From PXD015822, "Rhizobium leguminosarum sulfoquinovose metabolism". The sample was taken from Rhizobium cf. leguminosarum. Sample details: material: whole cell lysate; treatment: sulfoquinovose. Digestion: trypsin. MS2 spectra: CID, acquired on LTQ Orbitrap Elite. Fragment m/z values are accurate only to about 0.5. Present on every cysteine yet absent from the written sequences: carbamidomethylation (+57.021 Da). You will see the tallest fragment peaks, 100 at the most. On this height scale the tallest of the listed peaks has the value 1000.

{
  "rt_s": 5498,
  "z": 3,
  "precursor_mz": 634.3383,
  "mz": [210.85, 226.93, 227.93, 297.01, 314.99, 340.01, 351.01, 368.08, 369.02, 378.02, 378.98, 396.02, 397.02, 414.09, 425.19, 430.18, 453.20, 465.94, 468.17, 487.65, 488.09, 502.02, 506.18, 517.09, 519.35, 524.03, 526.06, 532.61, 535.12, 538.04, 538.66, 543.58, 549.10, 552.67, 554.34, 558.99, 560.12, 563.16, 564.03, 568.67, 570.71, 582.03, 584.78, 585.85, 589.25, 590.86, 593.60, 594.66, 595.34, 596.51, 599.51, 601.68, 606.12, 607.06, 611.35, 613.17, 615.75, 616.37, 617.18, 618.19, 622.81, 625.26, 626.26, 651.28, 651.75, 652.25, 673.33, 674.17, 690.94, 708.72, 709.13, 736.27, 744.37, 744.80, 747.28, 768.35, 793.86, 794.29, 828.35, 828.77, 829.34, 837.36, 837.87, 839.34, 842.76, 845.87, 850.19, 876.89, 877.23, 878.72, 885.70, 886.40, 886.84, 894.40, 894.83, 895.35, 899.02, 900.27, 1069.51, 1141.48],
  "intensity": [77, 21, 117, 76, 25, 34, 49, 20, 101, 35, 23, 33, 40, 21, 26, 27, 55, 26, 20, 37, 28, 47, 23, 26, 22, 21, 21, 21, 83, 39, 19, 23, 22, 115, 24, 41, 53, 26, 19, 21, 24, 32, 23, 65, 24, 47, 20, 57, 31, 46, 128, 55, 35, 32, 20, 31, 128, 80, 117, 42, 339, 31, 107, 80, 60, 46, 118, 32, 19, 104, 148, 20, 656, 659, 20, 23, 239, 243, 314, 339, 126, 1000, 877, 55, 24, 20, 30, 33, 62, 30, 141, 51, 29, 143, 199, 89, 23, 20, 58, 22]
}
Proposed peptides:
1. LNSVADILTHYDEIGLK (very high)
PTMs: none; Elemental formula: C85H137N21O28; Explained intensity: 39%; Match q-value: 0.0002; Measured neutral mass: 1899.993 Da
Peak labels: b2 at 227.93 | b3 at 314.99 | b4 at 414.09 | y4 at 430.18 | y12²⁺ at 709.13 | y13²⁺ at 744.80 | y14²⁺ at 794.29 | y15-H2O²⁺ at 828.35 | y7 at 837.36 | y15²⁺ at 837.87 | y16²⁺ at 894.83